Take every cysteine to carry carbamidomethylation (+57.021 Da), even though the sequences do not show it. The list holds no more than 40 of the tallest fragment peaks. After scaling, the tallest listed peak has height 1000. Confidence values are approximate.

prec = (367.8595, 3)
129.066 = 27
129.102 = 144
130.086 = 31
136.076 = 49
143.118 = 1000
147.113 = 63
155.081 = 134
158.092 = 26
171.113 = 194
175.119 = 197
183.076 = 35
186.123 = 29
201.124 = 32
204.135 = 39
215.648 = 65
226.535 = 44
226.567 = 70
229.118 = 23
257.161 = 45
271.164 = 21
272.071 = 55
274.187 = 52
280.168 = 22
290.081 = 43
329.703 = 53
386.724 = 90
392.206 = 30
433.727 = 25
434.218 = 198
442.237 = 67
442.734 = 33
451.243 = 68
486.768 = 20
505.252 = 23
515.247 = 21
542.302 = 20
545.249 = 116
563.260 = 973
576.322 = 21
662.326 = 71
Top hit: EAENVEVRR, secure, 98%
Modified residues: none | Error: -0.7 ppm | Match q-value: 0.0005 | Protein: Serine--tRNA ligase (serS, H9U9M1) | Residues: 120-128 | Organism: Fervidobacterium pennivorans
Explained peaks:
mz,ion
158.092,y_1-NH3
175.119,y_1
183.076,b_2-H2O
215.648,y_3^2+
271.164,y_4-H2O^2+
280.168,y_4^2+
329.703,y_5^2+
386.724,y_6^2+
442.237,y_7-H2O^2+
442.734,y_7-NH3^2+
451.243,y_7^2+
486.768,y_8^2+
542.302,y_4-NH3

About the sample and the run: The sample material stems from Fervidobacterium pennivorans DSM 9078. Experimental condition: strain: DSM 9078; genome: CP003260. Proteins were cut into peptides with trypsin. Data were collected on Orbitrap Exploris 480.